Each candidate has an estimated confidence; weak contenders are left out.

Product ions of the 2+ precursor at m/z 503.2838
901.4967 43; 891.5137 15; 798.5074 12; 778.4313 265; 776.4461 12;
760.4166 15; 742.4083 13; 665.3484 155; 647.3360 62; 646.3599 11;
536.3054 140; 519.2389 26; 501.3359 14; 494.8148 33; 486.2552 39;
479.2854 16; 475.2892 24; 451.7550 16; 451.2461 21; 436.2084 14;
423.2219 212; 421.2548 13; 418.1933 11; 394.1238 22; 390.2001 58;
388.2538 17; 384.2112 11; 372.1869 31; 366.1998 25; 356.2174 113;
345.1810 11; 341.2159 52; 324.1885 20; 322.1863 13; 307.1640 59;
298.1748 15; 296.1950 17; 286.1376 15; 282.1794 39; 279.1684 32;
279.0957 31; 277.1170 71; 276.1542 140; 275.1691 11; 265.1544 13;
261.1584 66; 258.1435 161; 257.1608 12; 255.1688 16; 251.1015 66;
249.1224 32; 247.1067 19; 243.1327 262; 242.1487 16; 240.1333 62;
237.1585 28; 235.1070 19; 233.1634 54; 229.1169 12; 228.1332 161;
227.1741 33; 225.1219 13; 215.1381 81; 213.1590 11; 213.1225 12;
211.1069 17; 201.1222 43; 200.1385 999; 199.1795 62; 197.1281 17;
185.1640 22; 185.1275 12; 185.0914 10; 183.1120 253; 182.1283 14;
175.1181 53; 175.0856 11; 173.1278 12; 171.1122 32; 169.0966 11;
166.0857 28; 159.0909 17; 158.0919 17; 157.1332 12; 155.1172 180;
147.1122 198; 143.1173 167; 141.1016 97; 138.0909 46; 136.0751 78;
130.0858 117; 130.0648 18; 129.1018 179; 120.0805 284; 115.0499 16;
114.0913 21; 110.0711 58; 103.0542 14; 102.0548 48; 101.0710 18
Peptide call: NLLELFEK
Assignment confidence: 0.99
PTMs: none; Formula: C47H76N10O14; Matched intensity: 66%; Cleavages seen: 7 of 7; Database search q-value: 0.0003; Residues the ladder does not order: none
Interpreted peaks:
- y1 +K, 147.11
- y2 +E, 276.15
- y3 +F, 423.22
- y4 +L, 536.31
- y5 +E, 665.35
- y6 +L, 778.43
- y7 +L, 891.51
- b2 +NL, 228.13
- b3 +L, 341.22
- y1-H2O, 129.10
- y1-NH3, 130.09
- y2-H2O, 258.14
- y5-H2O, 647.34
- y6-H2O, 760.42
- b2-NH3, 211.11
- b3-NH3, 324.19
- a2, 200.14
- internal LL-CO, 199.18
- internal LE-CO, 215.14
- internal LE-H2O, 225.12
- internal LL, 227.17
- internal LF-CO, 233.16
- internal LE, 243.13
- internal FE-CO, 249.12
- internal LF, 261.16
- internal FE, 277.12
- internal LLE, 356.22
- internal ELF-H2O, 372.19
- internal ELF, 390.20
- internal ELFE, 519.24
- imm. E, 102.05
- imm. F, 120.08

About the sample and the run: Enzyme: trypsin. The instrument in this experiment was Q Exactive HF; ions were fragmented by HCD.